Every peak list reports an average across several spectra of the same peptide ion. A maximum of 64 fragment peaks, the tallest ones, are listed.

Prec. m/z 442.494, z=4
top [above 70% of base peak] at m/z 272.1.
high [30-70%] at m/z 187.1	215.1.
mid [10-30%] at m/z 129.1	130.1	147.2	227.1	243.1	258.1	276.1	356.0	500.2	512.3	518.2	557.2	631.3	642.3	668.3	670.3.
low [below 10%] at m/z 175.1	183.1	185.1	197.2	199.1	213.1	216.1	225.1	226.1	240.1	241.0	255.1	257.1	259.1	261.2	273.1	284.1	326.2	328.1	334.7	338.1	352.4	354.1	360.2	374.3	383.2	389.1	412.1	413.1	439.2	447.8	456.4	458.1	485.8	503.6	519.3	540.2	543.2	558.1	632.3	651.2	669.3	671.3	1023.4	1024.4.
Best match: KKPDAQPEEIIEIEK
How sure: 0.99
Share of listed intensity explained: 30% | Stretches of unproven order: P3-A5
Peak annotations:
- 129.1: b2 2+ or y1-H2O
- 147.2: y1
- 240.1: b2-NH3
- 257.1: b2
- 258.1: y2-H2O
- 276.1: y2
- 326.2: a3
- 334.7: b6 2+
- 383.2: b7 2+
- 389.1: y3
- 447.8: b8 2+
- 500.2: y4-H2O
- 512.3: b9 2+
- 518.2: y4
- 519.3: y4 13C
- 540.2: b5
- 631.3: y5
- 632.3: y5 13C
- 651.2: b6-NH3
- 668.3: b6
- 669.3: b6 13C
- 1023.4: b9
- 1024.4: b9 13C

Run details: Origin (species): Zea mays. Note that fragmentation was by HCD. MS2 resolution: low (0.5 m/z tolerance).